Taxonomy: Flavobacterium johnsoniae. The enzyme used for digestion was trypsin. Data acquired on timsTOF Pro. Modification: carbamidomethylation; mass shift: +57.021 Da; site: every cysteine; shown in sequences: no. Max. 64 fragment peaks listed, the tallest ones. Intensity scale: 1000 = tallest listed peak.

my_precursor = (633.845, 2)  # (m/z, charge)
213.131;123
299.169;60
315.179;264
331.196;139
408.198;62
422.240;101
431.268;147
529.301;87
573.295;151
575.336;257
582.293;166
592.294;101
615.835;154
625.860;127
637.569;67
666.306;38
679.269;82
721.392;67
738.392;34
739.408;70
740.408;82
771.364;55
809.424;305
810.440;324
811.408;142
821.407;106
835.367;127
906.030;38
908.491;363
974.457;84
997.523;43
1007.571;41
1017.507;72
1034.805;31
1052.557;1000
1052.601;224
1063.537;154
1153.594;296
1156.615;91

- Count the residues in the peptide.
  11 residues long.

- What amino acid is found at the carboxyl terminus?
  K = lysine.

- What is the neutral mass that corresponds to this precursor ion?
  1265.675 Da, the result of (m/z minus 1.00728) times 2.

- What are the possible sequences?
  LTGSVAYNWKK (prob. 99%)

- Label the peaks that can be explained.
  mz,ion
315.18,internal WK
529.30,b6
575.34,y4
738.39,y5
809.42,y6
908.49,y7
974.46,b9-H2O
1052.56,y9
1153.59,y10

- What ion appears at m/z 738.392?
  m/z 738.392 is identified as y5, representing the last 5 residues (YNWKK), charge 1+.

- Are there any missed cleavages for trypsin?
  The number of missed sites is 1: after K10.

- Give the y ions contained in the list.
  y4, y5, y6, y7, y9 and y10.

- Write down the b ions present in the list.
  b6.